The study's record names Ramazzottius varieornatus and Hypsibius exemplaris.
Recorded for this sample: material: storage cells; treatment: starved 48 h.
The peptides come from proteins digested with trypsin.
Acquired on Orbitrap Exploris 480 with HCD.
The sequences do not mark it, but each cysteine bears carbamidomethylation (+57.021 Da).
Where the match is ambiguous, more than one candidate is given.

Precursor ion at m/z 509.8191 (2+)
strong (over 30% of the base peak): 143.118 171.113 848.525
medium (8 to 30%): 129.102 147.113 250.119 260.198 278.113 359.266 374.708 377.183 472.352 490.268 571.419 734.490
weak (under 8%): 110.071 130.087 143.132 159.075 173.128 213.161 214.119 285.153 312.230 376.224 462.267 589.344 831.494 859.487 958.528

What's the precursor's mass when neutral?
1017.624 Da, calculated as (m/z − 1.00728) × 2.

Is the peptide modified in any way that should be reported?
Negative.

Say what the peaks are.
{"147.113": "y1", "260.198": "y2", "359.266": "y3", "472.352": "y4", "571.419": "y5", "734.490": "y6", "848.525": "y7", "171.113": "b2", "285.153": "b3", "129.102": "y1-H2O", "130.087": "y1-NH3", "831.494": "y7-NH3", "143.118": "a2", "213.161": "int(VL)", "214.119": "int(VN)", "250.119": "int(NY-CO)", "278.113": "int(NY)", "312.230": "int(VLV)", "376.224": "int(YVL)", "377.183": "int(VNY)", "490.268": "int(NYVL)"}

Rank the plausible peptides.
AVNYVLVLK
Confidence: 99%

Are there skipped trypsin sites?
None.

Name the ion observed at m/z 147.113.
For m/z 147.113, the assignment is y1: the last residue (K), charge 1+.

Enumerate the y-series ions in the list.
y1, y2, y3, y4, y5, y6 and y7.

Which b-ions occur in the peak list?
b2 and b3.